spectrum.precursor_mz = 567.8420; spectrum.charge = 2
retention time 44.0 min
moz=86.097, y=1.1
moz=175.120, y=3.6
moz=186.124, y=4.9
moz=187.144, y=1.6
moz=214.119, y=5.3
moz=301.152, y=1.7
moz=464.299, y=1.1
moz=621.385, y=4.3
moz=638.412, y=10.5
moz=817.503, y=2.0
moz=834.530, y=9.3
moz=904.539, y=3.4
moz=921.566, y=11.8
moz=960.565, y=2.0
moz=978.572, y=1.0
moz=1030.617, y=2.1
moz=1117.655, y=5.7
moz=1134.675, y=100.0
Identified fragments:
- imm. L/I, 86.097
- y1, 175.120
- a2, 186.124
- b2, 214.119
- b3, 301.152
- int PPLR, 464.299
- y5-NH3, 621.385
- y5, 638.412
- y7-NH3, 817.503
- y7, 834.530
- y8-NH3, 904.539
- y8, 921.566
- b9, 960.565
- precursor, 1134.675
Matches:
#1 NVSPVPPLRR, 90%
Mods: none
Calculated mass: 1133.6669 Da
Error: +2.2 ppm
Matched intensity: 94%
Bond coverage: 4 of 9
Source protein: Histone-lysine N-methyltransferase KMT5C (KMT5C, Q86Y97)
Protein positions: 35-44
Protein's organism: Homo sapiens
Neutral mass: 1133.669 Da
Order not fixed by the main ion series: N1-V2, P4-V5, P6-R9

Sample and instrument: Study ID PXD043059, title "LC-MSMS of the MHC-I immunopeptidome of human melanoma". Species of origin: Homo sapiens. Experimental condition: extract: MHC class I immunoprecipitated peptides. The peptides were analyzed without enzymatic digestion. The measurements were made on orbitrap.